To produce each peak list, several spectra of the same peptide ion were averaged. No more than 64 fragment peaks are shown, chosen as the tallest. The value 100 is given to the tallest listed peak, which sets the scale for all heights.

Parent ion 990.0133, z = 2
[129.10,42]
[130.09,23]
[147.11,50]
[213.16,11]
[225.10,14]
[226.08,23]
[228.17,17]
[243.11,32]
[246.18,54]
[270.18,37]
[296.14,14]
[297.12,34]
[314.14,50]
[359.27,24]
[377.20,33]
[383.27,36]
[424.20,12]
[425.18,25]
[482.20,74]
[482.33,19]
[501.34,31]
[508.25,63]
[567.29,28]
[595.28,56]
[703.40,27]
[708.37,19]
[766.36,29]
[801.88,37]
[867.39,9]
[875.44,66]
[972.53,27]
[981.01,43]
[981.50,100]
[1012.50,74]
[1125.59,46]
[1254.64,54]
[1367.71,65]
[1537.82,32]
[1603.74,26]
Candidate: QNAQGIIELHGDSDAAIVK
How sure: very high, 99%
Modified residues: none
Calculated mass: 1978.0120 Da
Residues whose order the peaks leave open: Q1-N2, G5-I6, G11-D12, S13-D14
Peak annotations: y1 at 147.11, y2 at 246.18, y3 at 359.27, y5 at 501.34, y7 at 703.40, y9 at 875.44, y10 at 1012.50, y11 at 1125.59, y12 at 1254.64, y13 at 1367.71, y15 at 1537.82, b2 at 243.11, b3 at 314.14, y1-H2O at 129.10, y1-NH3 at 130.09, y2-H2O at 228.17, b2-H2O at 225.10, b2-NH3 at 226.08, b3-H2O at 296.14, b3-NH3 at 297.12, b4-H2O at 424.20, b4-NH3 at 425.18, b5-NH3 at 482.20, b6-NH3 at 595.28, b7-NH3 at 708.37, b15-H2O²⁺ at 766.36, b16-NH3 at 1603.74, b16-H2O²⁺ at 801.88, precursor-H2O²⁺ at 981.01, precursor-NH3²⁺ at 981.50, int IV at 213.16

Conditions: The sample comes from Escherichia coli. Peptides were fragmented with HCD.